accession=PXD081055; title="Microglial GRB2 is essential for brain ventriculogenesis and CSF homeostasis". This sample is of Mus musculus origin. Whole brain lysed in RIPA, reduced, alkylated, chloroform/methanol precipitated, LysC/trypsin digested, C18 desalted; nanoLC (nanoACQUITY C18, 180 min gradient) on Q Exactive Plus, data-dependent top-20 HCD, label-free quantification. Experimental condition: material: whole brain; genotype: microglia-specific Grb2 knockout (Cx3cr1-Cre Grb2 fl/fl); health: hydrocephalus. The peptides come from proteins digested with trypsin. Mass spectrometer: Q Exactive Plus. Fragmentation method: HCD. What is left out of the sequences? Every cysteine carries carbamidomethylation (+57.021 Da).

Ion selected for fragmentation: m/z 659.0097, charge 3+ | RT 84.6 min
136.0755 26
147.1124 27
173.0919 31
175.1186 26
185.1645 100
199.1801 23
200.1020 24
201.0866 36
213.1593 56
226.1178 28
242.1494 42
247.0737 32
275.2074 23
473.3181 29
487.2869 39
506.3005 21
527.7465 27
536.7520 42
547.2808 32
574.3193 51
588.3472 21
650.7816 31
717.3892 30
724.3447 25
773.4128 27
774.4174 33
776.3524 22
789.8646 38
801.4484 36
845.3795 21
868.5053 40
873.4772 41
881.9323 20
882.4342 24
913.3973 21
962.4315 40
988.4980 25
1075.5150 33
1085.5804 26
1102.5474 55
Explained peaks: 147.1124 = y1, 275.2074 = y2, 487.2869 = y4, 574.3193 = y5, 801.4484 = y7, 881.9323 = y17 2+, 213.1593 = b2, 185.1645 = a2, 882.4342 = y17 2+ isotope
Peptide: LVAEGFDSANGINISPDKK [90%]
Modifications: none
Calculated monoisotopic mass: 1974.0058 Da
Error: +0.7 ppm
Backbone bonds with an ion: 6 of 18
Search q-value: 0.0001
Protein match: Serum paraoxonase/arylesterase 2 (Pon2, Q62086)
Residues: 214-232
Species: Mus musculus
Order not shown by the fragments: L1-V2, A3-I12, N13-I14, P16-D17
Probably mixed in: EAAQMDMVNDGVEDLRGK/3 at m/z 659.97, with 201.0866 = b2, 473.3181 = y4, 588.3472 = y5, 717.3892 = y6, 873.4772 = y8, 988.4980 = y9, 1102.5474 = y10